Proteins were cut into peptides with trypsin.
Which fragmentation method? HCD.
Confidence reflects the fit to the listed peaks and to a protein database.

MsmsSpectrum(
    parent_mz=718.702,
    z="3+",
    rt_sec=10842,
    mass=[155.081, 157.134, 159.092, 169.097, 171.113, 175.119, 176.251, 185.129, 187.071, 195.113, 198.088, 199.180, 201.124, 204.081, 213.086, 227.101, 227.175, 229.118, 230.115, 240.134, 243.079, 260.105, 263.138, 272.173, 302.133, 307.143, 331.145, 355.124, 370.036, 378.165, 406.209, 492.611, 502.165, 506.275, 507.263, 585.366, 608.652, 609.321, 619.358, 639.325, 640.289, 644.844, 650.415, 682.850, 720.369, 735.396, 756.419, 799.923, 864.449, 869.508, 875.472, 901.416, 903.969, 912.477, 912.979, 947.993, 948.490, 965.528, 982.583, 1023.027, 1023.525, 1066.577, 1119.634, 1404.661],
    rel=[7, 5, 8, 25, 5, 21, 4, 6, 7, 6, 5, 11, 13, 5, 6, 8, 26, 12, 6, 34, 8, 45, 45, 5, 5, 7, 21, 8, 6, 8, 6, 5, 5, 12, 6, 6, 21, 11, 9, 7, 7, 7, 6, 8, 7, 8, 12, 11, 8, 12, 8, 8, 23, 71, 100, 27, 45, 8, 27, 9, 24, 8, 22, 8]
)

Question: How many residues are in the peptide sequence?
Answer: 18 residues long.

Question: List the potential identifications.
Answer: VC[Carbamidomethyl]APEETTFHLLHLSLMR (secure, 99%)

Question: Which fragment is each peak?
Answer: 175.119 is y1+, 260.105 is b2+, 331.145 is b3+, 506.275 is y4+, 608.652 is y15+++, 619.358 is y5+, 756.419 is y6+, 869.508 is y7+, 903.969 is y15-NH3++, 912.477 is y15++, 912.979 is y15++ isotope, 947.993 is y16++, 948.490 is y16++ isotope, 982.583 is y8+, 1119.634 is y9+